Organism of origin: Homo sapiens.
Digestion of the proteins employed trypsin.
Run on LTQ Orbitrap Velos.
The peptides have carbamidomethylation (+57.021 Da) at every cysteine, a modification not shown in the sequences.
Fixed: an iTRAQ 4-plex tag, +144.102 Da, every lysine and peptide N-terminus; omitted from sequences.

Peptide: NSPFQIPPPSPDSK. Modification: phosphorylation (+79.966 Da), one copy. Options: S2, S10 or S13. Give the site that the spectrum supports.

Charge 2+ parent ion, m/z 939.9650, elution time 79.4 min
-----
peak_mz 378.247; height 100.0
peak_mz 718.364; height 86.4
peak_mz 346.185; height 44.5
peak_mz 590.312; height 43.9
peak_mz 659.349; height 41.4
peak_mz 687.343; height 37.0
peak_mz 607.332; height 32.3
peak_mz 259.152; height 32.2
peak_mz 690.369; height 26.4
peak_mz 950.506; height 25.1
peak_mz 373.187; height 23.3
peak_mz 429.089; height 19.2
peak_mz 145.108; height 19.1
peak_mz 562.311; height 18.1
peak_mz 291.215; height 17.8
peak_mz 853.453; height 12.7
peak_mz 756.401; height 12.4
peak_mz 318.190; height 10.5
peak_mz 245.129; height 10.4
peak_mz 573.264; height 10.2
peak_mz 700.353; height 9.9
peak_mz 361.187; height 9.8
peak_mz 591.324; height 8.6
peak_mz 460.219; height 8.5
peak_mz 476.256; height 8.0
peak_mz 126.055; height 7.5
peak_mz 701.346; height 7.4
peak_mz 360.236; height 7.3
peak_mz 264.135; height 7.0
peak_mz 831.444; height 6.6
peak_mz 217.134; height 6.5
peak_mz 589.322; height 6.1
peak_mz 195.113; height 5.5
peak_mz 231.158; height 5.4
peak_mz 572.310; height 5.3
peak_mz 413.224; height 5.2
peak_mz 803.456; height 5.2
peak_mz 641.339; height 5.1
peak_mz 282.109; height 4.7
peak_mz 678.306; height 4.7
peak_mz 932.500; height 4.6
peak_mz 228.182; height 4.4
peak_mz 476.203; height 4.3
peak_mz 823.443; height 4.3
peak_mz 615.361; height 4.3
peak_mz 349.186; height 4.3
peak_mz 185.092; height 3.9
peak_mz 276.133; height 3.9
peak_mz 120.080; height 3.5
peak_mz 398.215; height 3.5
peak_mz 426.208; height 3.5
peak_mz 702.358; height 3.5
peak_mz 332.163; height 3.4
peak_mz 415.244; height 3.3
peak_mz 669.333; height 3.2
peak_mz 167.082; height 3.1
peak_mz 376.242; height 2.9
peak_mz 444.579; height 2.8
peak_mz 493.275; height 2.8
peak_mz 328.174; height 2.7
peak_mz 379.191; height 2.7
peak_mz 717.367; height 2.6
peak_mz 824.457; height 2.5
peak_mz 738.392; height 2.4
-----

Position of the modification: S10. Written out: NSPFQIPPPS[+79.9663]PDSK. It is S10, and not S13, that fits y2 at 378.247 and y3 at 493.275. There is a fit between b2 at 346.185 and b6 at 831.444 and S10, and none between b2 at 346.185 and b6 at 831.444 and S2.

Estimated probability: 99%
Fragment matches: y2 at 378.247, b5 at 718.364, b2 at 346.185, y5-H3PO4 at 659.349, b1 at 259.152, a5 at 690.369, y8-H3PO4 at 950.506, int(PFQ) at 373.187, tag ion at 145.108, y1 at 291.215, y7-H3PO4 at 853.453, y6-H3PO4 at 756.401, a2 at 318.190, int(PF) at 245.129, b5-H2O at 700.353, int(SPFQ) at 460.219, b5-H2O M+1 at 701.346, y2-H2O at 360.236, b6 at 831.444, int(PF-CO) at 217.134, int(PP) at 195.113, a1 at 231.158, y4-H2O at 572.310, a6 at 803.456, int(SP) at 185.092, int(FQ) at 276.133, immonium F at 120.080, b3-NH3 at 426.208, b5-H2O M+2 at 702.358, int(SPF) at 332.163, a3 at 415.244, int(SP-H2O) at 167.082, y3 at 493.275, b2-H2O at 328.174